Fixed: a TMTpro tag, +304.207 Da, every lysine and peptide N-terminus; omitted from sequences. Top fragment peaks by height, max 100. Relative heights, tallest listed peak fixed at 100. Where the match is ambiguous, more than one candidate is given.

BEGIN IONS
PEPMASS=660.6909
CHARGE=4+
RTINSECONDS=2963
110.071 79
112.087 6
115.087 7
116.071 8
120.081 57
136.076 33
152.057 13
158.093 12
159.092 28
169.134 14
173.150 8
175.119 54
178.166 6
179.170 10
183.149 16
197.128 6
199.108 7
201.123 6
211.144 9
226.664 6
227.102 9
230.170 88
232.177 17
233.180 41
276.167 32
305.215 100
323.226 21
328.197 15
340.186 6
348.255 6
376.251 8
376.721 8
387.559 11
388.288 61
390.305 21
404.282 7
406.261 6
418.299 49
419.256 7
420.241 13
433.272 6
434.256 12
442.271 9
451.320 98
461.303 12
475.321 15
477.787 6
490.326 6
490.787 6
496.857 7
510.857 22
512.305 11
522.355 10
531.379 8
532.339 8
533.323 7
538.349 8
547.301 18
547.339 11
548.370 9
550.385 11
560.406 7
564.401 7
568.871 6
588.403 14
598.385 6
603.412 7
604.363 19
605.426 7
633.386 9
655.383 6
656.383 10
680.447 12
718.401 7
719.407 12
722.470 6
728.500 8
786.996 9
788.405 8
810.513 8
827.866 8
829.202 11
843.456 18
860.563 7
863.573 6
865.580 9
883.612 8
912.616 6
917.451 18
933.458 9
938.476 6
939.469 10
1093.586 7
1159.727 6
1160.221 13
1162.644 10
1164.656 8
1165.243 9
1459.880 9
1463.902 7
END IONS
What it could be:
  LGLKPLEVNAIKK - high
Modifications: only the fixed ones; Chemical formula: C98[13C]28H219N21[15N]8O29; Monoisotopic mass: 2638.7256 Da; Matched intensity: 24%; Bond coverage: 8 of 12; Protein's organism: Homo sapiens
Assignments: {"451.320": "y1", "883.612": "y2", "810.513": "y9²⁺", "722.470": "y11³⁺", "418.299": "b1", "475.321": "b2", "588.403": "b3", "510.857": "b4²⁺", "680.447": "b7²⁺", "786.996": "b9²⁺", "550.385": "b5-H2O²⁺", "390.305": "a1", "560.406": "a3", "305.215": "cleaved tag"}

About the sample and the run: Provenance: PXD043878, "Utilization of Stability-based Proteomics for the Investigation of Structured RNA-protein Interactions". The specimen is from Homo sapiens. Recorded for this sample: strain: LNCaP; material: nuclear lysate. Proteolytic enzyme: trypsin. Setup: Orbitrap Exploris 480, HCD.